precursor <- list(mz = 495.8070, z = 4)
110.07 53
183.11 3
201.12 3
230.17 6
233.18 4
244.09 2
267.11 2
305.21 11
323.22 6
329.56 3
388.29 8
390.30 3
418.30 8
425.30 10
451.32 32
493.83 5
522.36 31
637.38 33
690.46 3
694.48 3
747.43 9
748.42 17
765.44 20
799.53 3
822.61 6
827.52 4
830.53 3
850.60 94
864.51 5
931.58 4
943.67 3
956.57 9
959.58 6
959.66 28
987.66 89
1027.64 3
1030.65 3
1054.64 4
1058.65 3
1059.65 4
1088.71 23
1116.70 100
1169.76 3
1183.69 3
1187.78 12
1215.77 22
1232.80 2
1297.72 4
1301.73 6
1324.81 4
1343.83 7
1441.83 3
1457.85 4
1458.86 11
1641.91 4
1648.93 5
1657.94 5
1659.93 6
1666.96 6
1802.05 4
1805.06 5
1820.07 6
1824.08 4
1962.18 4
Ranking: {"[TMTpro]-LK[TMTpro]HEVQDAK[TMTpro]": "99%"}
Error: +0.2 ppm
Intensity explained: 78%
Bond coverage: 8 of 8
Residues the ladder does not order: none
Assignments: {"immonium H": 110.07, "int. QD": 244.09, "int. HE": 267.11, "tag ion": 305.21, "a1": 390.30, "b1": 418.30, "y1": 451.32, "y2": 522.36, "y3": 637.38, "y4-H2O": 747.43, "y4-NH3": 748.42, "y4": 765.44, "a2": 822.61, "b2": 850.60, "y5": 864.51, "a3": 959.66, "b3": 987.66, "a4": 1088.71, "b4": 1116.70, "a5": 1187.78, "b5": 1215.77, "b6": 1343.83, "b7-NH3": 1441.83, "b7": 1458.86}

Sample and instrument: Sample: Rattus norvegicus. Experimental condition: material: hippocampus; time: aged (70 weeks old at start); tmt mix: ethanol gavage and water gavage rats; fraction: 9. The protease here was trypsin. Instrument: Q Exactive HF.